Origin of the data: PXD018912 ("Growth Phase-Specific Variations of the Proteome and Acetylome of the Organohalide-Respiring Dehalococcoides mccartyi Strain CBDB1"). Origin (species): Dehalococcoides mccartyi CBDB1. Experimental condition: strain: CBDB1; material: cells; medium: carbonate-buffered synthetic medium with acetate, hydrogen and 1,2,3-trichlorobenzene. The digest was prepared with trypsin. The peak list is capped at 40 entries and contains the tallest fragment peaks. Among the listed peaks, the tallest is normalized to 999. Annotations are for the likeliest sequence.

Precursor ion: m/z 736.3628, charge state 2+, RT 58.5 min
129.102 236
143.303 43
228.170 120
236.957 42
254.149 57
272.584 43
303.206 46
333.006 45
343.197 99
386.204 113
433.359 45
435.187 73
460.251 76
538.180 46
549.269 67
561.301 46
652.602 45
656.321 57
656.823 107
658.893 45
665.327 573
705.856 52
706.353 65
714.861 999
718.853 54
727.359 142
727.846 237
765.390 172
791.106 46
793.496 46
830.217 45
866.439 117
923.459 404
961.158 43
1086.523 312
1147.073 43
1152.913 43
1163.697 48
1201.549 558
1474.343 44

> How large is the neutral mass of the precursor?
Mass (neutral) 1470.711 Da, computed as (m/z − 1.00728) × 2.

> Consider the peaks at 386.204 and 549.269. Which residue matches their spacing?
Taking the difference yields 163.065, in agreement with tyrosine (Y), residue mass 163.063.

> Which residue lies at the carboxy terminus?
Valine, symbol V.

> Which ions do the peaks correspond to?
460.25 is y4, 561.30 is y5, 765.39 is y7, 866.44 is y8, 923.46 is y9, 1086.52 is y10, 1201.55 is y11, 665.33 is y12 2+, 386.20 is b3, 549.27 is b4, 656.32 is y12-H2O 2+, 254.15 is b2-NH3, 727.36 is prec-H2O 2+, 727.85 is prec-NH3 2+

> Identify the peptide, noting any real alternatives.
[+43.0058]-VKDYGTGFTGREV (confidence 0.85)